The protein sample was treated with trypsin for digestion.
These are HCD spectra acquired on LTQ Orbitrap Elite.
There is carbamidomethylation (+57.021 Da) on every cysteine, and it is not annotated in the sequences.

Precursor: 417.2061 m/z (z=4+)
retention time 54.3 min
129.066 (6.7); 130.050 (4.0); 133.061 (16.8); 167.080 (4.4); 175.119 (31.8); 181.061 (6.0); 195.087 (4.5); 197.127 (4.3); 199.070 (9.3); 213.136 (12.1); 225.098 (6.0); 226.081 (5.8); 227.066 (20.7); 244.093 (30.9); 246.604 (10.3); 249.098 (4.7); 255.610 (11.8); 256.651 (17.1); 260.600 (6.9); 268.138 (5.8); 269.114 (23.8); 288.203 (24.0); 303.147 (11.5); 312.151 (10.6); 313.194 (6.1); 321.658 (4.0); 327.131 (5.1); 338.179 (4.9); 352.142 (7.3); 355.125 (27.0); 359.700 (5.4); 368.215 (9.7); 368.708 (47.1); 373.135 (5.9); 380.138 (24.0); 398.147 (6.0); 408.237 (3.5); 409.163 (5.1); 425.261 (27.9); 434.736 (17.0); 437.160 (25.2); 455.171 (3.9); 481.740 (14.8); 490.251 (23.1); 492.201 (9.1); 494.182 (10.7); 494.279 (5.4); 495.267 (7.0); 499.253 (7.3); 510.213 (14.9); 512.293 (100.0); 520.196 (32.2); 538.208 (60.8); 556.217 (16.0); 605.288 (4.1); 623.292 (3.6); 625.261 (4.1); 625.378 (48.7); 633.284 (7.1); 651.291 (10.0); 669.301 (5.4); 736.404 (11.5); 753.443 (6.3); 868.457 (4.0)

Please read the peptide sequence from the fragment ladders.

Precursor: m/z 417.2061; charge: 4+; neutral mass: 1664.795 Da.

y series (read from the C-terminus; start 19.018, water plus a proton):
y1 175.119: +156.101 = R
y2 288.203: +113.084 = L/I
y3 425.261: +137.058 = H
y4 512.293: +87.032 = S
y5 625.378: +113.085 = L/I
y6 753.443: +128.065 = Q
y7 868.457: +115.014 = D
The gap from the last y ion to the whole peptide (MH+) is 797.35, which corresponds to a gap, left open

b ladder, starting at 1.007 for a proton, read from the N-terminus:
b ion 398.147: +397.140 = a gap, left open
b ion 455.171: +57.024 = G
b ion 556.217: +101.046 = T
b ion 669.301: +113.084 = L/I

The complement of y 868.457 lies 129.05 from b 669.301: E

Combined: [397.140 Da]GTLEDQLSHLR. These steps give only the mass of each gap. L stands for leucine or isoleucine, which have the same mass.

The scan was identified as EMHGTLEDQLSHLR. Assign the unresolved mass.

397.140 Da is EMH, whose residues add up to 397.142.
The peptide's calculated mass is 1664.794 Da.

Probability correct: 99%
Ions assigned:
* 175.119 = y1
* 195.087 = int. HG
* 213.136 = y3(2+)
* 225.098 = int. SH
* 244.093 = int. DQ
* 256.651 = y4(2+)
* 288.203 = y2
* 313.194 = y5(2+)
* 355.125 = int. EDQ-H2O
* 368.215 = y6-H2O(2+)
* 368.708 = y6-NH3(2+)
* 373.135 = int. EDQ
* 380.138 = b3-H2O
* 398.147 = b3
* 408.237 = y3-NH3
* 425.261 = y3
* 434.736 = y7(2+)
* 437.160 = b4-H2O
* 455.171 = b4
* 490.251 = y8-H2O(2+)
* 494.279 = y4-H2O
* 495.267 = y4-NH3
* 499.253 = y8(2+)
* 512.293 = y4
* 538.208 = b5-H2O
* 556.217 = b5
* 625.378 = y5
* 651.291 = b6-H2O
* 669.301 = b6
* 736.404 = y6-NH3
* 753.443 = y6
* 868.457 = y7